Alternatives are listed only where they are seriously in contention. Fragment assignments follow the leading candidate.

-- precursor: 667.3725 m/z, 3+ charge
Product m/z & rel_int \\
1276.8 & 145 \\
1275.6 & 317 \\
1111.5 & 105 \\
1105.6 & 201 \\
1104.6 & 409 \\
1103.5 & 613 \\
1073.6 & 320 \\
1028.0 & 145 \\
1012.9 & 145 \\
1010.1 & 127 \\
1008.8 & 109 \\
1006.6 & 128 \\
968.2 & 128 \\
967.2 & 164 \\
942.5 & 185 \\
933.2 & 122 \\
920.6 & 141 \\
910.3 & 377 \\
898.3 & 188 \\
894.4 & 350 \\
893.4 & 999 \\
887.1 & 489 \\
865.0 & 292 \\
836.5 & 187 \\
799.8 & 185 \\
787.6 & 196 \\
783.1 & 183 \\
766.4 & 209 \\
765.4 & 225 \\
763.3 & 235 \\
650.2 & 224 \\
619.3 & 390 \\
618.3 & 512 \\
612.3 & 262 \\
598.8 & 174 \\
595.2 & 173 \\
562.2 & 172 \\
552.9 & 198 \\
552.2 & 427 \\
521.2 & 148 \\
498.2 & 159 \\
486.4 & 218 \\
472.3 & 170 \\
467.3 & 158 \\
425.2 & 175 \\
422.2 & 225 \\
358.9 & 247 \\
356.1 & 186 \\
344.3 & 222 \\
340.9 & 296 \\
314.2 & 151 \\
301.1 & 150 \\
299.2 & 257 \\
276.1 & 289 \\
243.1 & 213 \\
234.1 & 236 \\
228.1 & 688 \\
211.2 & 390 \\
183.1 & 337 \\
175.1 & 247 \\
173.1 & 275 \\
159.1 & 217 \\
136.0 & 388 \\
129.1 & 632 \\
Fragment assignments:
ion	m/z
y3	422.2
y4	521.2
y5	618.3
y6	765.4
y7	836.5
y8	893.4
y9	1006.6
y10	1103.5
y10^2	552.2
y12	1275.6
y17^2	887.1
b2	228.1
b3	299.2
b6	612.3
b10^2	498.2
y1-18	129.1
b6-17	595.2
y8 isotope	894.4
y10 isotope	1104.6
y12 isotope	1276.8
Shortlist:
- VQAANQLGDPLGAFPVFKK - 0.99
Cleavages seen: 12 of 18
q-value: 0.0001
Source protein: N-alpha-acetyltransferase 40 (naa40, Q6NUH2)
Location: 29-47
Protein's organism: Xenopus laevis

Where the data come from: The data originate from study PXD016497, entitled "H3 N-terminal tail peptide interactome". Sample species: Xenopus laevis. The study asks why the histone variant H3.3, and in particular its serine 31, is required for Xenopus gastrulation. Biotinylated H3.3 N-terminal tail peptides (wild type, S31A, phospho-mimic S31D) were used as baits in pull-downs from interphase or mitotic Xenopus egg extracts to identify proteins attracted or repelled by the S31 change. Sample conditions: material: egg extract; extract: biotinylated H3.3 N-terminal tail peptide pull-down, streptavidin beads. Peptides were produced with trypsin as the protease. MS2 spectra: HCD, acquired on Orbitrap Fusion. Fragments were measured at unit resolution, so match them within 0.5 m/z.